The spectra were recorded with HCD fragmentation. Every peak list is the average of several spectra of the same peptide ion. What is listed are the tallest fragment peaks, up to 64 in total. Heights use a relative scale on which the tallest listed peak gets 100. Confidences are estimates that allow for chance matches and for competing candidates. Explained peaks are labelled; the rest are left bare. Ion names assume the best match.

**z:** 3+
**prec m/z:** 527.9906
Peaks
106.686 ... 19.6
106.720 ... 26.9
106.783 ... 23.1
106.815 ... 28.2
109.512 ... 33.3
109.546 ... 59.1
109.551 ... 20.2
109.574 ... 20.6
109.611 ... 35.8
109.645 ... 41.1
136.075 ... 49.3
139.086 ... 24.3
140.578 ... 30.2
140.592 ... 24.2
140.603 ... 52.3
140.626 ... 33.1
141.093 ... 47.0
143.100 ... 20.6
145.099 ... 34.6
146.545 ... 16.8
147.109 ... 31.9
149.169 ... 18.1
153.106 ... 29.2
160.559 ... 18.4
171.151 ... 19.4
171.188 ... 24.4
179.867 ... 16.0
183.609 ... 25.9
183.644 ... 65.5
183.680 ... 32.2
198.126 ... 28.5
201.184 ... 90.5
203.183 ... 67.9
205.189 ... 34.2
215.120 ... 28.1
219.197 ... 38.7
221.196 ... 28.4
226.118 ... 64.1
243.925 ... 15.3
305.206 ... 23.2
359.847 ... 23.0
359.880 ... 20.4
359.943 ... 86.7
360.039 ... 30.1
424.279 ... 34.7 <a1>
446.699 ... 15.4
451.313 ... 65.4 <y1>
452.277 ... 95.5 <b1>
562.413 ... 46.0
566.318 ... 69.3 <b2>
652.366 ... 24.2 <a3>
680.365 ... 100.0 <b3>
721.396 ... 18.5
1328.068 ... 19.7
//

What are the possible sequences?
#1 [iTRAQ8plex]-FNNIPQIK[iTRAQ8plex], probability 99%

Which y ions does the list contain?
y1.

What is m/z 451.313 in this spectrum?
That's y1 at m/z 451.313, in other words the last residue (K), charge 1+.